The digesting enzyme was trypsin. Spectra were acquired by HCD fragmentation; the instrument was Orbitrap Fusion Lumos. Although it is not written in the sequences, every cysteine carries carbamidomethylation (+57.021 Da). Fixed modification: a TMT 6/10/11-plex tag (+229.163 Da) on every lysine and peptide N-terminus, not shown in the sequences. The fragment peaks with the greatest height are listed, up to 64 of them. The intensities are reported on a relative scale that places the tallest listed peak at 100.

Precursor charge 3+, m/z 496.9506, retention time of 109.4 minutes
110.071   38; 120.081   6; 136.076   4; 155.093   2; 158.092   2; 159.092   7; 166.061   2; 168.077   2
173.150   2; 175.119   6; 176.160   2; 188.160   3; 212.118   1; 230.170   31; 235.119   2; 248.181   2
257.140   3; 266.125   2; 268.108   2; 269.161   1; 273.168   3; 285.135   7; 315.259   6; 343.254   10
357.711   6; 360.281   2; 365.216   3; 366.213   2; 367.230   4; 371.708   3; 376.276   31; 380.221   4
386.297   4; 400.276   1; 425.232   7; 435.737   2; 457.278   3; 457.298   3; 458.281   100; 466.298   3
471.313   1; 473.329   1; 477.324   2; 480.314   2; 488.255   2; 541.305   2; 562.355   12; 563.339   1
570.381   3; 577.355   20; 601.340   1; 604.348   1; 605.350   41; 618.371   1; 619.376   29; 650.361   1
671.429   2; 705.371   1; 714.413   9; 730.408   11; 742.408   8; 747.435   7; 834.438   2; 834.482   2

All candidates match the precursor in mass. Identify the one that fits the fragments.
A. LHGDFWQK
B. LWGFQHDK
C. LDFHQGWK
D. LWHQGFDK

C fits best.

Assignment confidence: secure, 99%
Marked peaks: 110.071 imm H | 120.081 imm F | 159.092 imm W | 230.170 tag ion | 257.140 FH-CO internal | 266.125 HQ internal | 273.168 y2-NH3(2+) | 285.135 FH internal | 315.259 a1 | 343.254 b1 | 371.708 b4(2+) | 376.276 y1 | 435.737 b5(2+) | 458.281 b2 | 562.355 y2 | 577.355 a3 | 605.350 b3 | 619.376 y3 | 714.413 a4 | 730.408 y4-NH3 | 742.408 b4 | 747.435 y4